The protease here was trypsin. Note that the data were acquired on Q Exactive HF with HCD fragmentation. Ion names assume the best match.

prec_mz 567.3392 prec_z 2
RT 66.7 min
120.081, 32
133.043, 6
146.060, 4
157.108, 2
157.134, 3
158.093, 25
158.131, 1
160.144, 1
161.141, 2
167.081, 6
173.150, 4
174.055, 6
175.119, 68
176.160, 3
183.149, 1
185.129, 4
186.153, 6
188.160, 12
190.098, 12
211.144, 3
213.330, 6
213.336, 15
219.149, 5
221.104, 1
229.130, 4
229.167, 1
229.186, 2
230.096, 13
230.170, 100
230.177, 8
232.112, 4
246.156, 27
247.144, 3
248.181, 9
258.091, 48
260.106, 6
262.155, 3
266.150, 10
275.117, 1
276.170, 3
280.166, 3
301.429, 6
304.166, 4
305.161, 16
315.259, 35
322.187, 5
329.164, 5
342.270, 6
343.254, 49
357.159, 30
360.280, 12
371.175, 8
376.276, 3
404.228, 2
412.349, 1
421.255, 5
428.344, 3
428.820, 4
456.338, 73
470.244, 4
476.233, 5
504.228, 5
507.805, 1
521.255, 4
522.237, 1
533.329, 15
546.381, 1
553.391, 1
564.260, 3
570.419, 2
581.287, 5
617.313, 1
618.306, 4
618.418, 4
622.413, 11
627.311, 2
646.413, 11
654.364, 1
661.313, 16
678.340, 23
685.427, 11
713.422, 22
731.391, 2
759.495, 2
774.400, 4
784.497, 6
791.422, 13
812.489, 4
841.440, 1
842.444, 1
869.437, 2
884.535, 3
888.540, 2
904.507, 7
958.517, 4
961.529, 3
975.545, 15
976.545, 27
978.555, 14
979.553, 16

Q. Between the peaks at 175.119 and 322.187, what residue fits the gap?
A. The two peaks differ by 147.068; this matches phenylalanine (F), residue mass 147.068.

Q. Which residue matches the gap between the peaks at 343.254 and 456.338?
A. The separation is 113.084, consistent with leucine or isoleucine (L/I) at residue mass 113.084.

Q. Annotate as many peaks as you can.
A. 230.170 -> tag ion, 456.338 -> b2, 175.119 -> y1, 343.254 -> b1, 315.259 -> a1, 120.081 -> Imm-F, 357.159 -> int PC(cam)V, 158.093 -> y1-NH3, 678.340 -> y5, 713.422 -> b4, 305.161 -> y2-NH3, 661.313 -> y5-NH3, 791.422 -> y6, 685.427 -> a4, 371.175 -> int LPC(cam), 133.043 -> Imm-C(cam), 784.497 -> a5, 504.228 -> int PC(cam)VF, 421.255 -> y3, 322.187 -> y2, 581.287 -> y4, 774.400 -> y6-NH3, 812.489 -> b5, 470.244 -> int LPC(cam)V, 564.260 -> y4-NH3, 428.344 -> a2, 157.108 -> y1-H2O, 404.228 -> y3-NH3, 553.391 -> b3

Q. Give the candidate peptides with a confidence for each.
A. (tmt)-ILPC(cam)VFR (99%)

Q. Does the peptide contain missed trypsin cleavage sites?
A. There are none.